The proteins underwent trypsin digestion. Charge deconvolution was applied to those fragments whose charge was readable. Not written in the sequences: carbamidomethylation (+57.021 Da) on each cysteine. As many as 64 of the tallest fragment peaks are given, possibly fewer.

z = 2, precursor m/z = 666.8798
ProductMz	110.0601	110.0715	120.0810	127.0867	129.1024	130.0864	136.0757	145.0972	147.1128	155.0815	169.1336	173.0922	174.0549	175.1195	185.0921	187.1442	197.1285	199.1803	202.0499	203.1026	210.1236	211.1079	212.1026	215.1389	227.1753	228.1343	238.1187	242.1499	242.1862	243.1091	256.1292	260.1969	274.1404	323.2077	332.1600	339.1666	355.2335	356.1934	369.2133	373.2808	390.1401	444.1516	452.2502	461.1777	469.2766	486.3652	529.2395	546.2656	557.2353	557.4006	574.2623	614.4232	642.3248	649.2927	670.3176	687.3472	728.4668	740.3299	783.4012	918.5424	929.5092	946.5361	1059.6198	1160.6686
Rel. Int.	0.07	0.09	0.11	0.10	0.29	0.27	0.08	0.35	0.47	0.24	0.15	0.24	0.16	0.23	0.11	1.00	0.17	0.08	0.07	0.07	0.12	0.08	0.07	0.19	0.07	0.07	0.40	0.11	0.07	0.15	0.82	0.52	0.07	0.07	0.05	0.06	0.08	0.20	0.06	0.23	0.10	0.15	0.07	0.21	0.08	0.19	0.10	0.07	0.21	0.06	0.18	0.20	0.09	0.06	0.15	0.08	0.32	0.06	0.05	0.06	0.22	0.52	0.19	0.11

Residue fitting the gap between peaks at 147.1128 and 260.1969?
Observed difference: 113.0841. Matching residue: leucine or isoleucine (L/I). Residue mass: 113.0841.

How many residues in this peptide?
12 residues.

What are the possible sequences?
ATTIW[+31.9898]NGALILK, probability 0.90

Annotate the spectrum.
[(129.10, "y(1)-H2O+"), (130.09, "y(1)-NH3+"), (145.10, "a(2)+"), (147.11, "y(1)+"), (155.08, "b(2)-H2O+"), (173.09, "b(2)+"), (185.09, "int(TT-H2O)"), (187.14, "int(TI-CO)"), (197.13, "int(TI-H2O)"), (199.18, "int(LI-CO)"), (203.10, "int(TT)"), (215.14, "int(TI)"), (227.18, "int(LI)"), (242.15, "int(GAL)"), (242.19, "y(2)-H2O+"), (243.11, "int(NGA)"), (256.13, "b(3)-H2O+"), (260.20, "y(2)+"), (274.14, "b(3)+"), (332.16, "int(IW[+31.9898])"), (355.23, "int(GALI)"), (356.19, "int(NGAL)"), (369.21, "b(4)-H2O+"), (373.28, "y(3)+"), (390.14, "int(W[+31.9898]NG)"), (461.18, "int(W[+31.9898]NGA)"), (486.37, "y(4)+"), (557.40, "y(5)+"), (614.42, "y(6)+"), (728.47, "y(7)+"), (929.51, "y(8)-NH3+"), (946.54, "y(8)+"), (1059.62, "y(9)+"), (1160.67, "y(10)+")]

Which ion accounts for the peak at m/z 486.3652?
Ion y(4)+ is the peak at m/z 486.3652: the last 4 residues (LILK), charge 1+.

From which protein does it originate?
RNA-binding protein spenito (LOC118265962, A0A2H1VB60, Spodoptera frugiperda), residues 587 to 598; the same sequence is also encoded elsewhere (other genes: 1).

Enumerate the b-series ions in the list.
b2 and b3.

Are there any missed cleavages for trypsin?
Missed sites: 0.